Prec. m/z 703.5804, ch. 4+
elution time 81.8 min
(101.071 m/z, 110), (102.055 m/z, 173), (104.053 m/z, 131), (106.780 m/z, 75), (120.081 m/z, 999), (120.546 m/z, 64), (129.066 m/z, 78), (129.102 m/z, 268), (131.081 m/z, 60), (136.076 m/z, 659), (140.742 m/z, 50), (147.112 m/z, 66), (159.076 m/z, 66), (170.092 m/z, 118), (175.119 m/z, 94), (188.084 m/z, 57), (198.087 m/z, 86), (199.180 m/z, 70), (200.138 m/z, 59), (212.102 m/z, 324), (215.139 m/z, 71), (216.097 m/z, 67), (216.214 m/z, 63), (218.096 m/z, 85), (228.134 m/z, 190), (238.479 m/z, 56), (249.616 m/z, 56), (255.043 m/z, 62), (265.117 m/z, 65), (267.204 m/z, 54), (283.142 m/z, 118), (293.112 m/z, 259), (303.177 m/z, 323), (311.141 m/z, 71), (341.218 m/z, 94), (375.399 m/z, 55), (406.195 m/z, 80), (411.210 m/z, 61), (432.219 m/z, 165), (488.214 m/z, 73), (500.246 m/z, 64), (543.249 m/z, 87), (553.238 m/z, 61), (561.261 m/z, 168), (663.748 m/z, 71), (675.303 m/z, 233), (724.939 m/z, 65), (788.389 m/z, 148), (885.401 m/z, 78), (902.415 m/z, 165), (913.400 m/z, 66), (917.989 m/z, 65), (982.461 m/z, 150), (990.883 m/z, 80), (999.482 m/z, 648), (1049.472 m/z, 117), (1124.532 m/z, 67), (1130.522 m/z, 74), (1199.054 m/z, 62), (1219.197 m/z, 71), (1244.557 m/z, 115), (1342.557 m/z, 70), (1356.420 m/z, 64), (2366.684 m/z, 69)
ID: FN(-17.03)KDQQSAFYEILNMPNLNEEQR [low] or FNKDQ(-17.03)QSAFYEILNMPNLNEEQR [very low] or FNKDQQ(-17.03)SAFYEILNMPNLNEEQR [very low]
These differ only in where the modification sits.
Neutral mass: 2810.292 Da
Peak annotations for the leading candidate:
101.07 → Imm-Q
102.06 → Imm-E
104.05 → Imm-M
120.08 → Imm-F
131.08 → internal-SA-CO
136.08 → Imm-Y
159.08 → internal-SA
175.12 → y1
198.09 → internal-QS-H2O
200.14 → internal-LN-CO
212.10 → internal-PN
216.10 → internal-QS
228.13 → internal-LN
265.12 → internal-YE-CO
283.14 → internal-FY-CO
293.11 → internal-YE
303.18 → y2
311.14 → internal-FY
341.22 → internal-ILN
406.20 → internal-YEI
432.22 → y3
488.21 → b4
500.25 → y8(2+)
543.25 → y4-H2O
561.26 → y4
675.30 → y5
788.39 → y6
885.40 → y7-NH3
982.46 → y8-NH3
999.48 → y8
1049.47 → b9
1130.52 → y9
1244.56 → y10

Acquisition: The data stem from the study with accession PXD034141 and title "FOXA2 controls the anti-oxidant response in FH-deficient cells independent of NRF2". Species of origin: Mus musculus. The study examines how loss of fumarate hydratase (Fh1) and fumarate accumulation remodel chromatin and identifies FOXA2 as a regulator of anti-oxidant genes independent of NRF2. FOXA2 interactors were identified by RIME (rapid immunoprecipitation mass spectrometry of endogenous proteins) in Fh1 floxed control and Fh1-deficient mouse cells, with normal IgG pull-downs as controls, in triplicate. Sample conditions: strain: Fh1-/- clone 1 cell line; material: cells; genotype: Fh1 knockout; treatment: normal IgG pull-down; time: 48 hours culture; extract: RIME immunoprecipitation, on-bead tryptic digest. Digested with trypsin. Recorded with HCD fragmentation (instrument: Q Exactive HF).